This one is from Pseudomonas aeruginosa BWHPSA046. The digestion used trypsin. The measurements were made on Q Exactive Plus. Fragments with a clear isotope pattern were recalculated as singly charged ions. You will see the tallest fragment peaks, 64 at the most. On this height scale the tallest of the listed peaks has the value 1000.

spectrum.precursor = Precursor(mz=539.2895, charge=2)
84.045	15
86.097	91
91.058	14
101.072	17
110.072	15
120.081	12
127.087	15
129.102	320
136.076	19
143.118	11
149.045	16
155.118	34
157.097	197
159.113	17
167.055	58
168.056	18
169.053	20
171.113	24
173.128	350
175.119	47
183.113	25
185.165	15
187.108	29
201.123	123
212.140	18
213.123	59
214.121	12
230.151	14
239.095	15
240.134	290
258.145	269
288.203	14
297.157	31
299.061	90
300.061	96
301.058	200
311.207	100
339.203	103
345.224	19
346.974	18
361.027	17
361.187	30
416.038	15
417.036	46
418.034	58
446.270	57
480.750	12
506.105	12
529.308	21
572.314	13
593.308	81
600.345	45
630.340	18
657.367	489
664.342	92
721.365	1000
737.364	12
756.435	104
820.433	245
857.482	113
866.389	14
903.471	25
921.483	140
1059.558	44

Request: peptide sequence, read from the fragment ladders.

Precursor at m/z 539.2895 and 2+, hence neutral mass 1076.564 Da.

Series: y; read from: C-terminus; start: water plus a proton (19.018):
y1 175.119: +156.101 = R
y2 288.203: +113.084 = L/I
y3 345.224: +57.021 = G
y4 446.270: +101.046 = T
y5 593.308: +147.038 = M(+15.99)
y6 664.342: +71.034 = A
y7 721.365: +57.023 = G
y8 820.433: +99.068 = V
y9 921.483: +101.050 = T
From the last y ion to the whole peptide (MH+): 156.09 = possibly R, or G + V (order not shown)

b ions in order from the N-terminus, measured from a proton (1.007):
b(n) 157.097: +156.090 = possibly R, or G + V (order not shown)
b(n) 258.145: +101.048 = T

Partial sequence: [156.090 Da]TVGAM[Oxidation]TGLR. I and L are not distinguished.

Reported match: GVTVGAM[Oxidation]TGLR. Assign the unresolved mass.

156.090: GV, 156.090 by calculation
The peptide's calculated mass is 1076.565 Da.

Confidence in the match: 0.99
Annotation: y1 at 175.119, y2 at 288.203, y3 at 345.224, y4 at 446.270, y5 at 593.308, y5++ at 297.157, y6 at 664.342, y7 at 721.365, y7++ at 361.187, y8 at 820.433, y9 at 921.483, b2 at 157.097, b3 at 258.145, y5-CH4SO at 529.308, y6-CH4SO at 600.345, y7-CH4SO at 657.367, y8-CH4SO at 756.435, y9-CH4SO at 857.482, b3-H2O at 240.134, b4-H2O at 339.203, a2 at 129.102, a3 at 230.151, int. GL-CO at 143.118, int. GL at 171.113, int. VT-CO at 173.128, int. VT-H2O at 183.113, int. VT at 201.123, imm(L/I) at 86.097